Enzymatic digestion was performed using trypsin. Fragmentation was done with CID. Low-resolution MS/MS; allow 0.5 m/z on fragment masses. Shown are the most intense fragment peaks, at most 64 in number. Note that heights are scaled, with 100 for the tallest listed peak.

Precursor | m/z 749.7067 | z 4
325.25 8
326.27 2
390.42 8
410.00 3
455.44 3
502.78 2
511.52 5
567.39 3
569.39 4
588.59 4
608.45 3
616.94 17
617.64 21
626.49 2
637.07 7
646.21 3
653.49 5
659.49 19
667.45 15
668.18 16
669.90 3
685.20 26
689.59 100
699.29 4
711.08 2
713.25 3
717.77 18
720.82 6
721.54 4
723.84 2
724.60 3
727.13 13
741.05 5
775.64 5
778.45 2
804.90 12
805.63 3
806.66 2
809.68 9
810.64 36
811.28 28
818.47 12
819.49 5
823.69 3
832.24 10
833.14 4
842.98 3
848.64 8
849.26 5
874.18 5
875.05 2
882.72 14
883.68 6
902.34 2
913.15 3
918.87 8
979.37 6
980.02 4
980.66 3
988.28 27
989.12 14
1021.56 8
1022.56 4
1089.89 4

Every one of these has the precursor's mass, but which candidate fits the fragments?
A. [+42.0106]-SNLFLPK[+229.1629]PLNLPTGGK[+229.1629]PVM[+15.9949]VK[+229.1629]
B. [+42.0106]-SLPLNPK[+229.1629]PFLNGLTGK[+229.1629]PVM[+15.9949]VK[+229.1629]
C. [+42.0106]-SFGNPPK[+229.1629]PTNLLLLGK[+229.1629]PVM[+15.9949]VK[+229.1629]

B

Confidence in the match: 99%
Peak identities: 721.54 is y4, 818.47 is y5, 616.94 is y7^2+, 667.45 is y8^2+, 809.68 is y11^2+, 988.28 is y14^2+, 659.49 is y14^3+, 810.64 is y16^3+, 918.87 is y19^3+, 567.39 is b5, 1021.56 is b7, 689.59 is b10^2+, 775.64 is b12^2+, 832.24 is b13^2+, 882.72 is b14^2+, 1089.89 is b16^2+, 727.13 is b16^3+, 819.49 is y5 isotope, 1022.56 is b7 isotope